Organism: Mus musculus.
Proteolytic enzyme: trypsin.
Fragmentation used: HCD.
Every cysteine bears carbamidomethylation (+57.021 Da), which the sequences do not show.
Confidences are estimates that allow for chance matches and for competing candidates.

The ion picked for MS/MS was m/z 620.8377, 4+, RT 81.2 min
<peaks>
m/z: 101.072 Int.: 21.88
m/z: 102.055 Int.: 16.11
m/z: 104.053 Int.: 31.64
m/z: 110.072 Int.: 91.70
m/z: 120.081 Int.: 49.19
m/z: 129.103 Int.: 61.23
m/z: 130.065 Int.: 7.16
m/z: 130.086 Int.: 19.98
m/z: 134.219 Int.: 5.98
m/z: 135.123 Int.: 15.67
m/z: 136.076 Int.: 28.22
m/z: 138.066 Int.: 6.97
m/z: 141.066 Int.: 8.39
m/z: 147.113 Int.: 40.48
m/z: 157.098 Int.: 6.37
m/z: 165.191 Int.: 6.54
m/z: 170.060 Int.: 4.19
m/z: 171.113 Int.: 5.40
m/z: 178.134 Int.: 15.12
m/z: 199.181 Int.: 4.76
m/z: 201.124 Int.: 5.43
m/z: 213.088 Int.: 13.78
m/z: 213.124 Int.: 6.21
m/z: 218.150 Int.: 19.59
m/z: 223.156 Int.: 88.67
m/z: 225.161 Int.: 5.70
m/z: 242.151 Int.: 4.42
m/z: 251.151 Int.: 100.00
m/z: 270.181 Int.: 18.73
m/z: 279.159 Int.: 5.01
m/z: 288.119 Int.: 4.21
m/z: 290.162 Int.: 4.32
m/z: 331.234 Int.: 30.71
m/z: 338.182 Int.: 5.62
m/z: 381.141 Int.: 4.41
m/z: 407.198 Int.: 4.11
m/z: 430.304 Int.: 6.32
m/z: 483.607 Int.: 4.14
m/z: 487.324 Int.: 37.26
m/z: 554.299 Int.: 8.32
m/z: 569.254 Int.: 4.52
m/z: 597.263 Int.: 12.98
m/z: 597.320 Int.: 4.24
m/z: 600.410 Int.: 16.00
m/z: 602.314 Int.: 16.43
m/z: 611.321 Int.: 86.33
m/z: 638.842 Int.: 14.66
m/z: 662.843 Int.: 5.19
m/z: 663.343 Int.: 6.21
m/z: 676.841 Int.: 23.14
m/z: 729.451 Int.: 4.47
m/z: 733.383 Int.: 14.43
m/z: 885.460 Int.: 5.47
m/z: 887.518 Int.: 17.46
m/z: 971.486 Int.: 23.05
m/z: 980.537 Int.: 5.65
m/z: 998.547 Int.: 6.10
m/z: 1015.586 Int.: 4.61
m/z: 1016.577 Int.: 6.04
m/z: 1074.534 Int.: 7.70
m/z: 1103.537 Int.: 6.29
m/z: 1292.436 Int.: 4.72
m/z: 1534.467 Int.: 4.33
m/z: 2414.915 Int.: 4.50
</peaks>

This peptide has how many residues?
Number of residues: 23.

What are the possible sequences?
HLSSGDLLRQNMLQGTEIGVLAK, confident, 99%

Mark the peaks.
Q immonium 101.072 | E immonium 102.055 | M immonium 104.053 | H immonium 110.072 | y1-H2O 129.103 | y1-NH3 130.086 | y1 147.113 | int. GV 157.098 | int. IG 171.113 | y2-NH3 201.124 | y2 218.150 | a2 223.156 | int. LQ 242.151 | b2 251.151 | int. IGV 270.181 | int. GTE 288.119 | y3 331.234 | b3 338.182 | y4 430.304 | y5 487.324 | b10++ 554.299 | b6 597.263 | y6 600.410 | b11-H2O++ 602.314 | b11++ 611.321 | b12++ 676.841 | y7 729.451 | b13++ 733.383 | y9 887.518 | y10-NH3 998.547 | y10 1015.586

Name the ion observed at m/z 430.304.
At m/z 430.304 the ion is y4, which denotes the last 4 residues (VLAK), charge 1+.

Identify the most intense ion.
Peak at m/z 251.151, assigned b2: the first 2 residues (HL), charge 1+.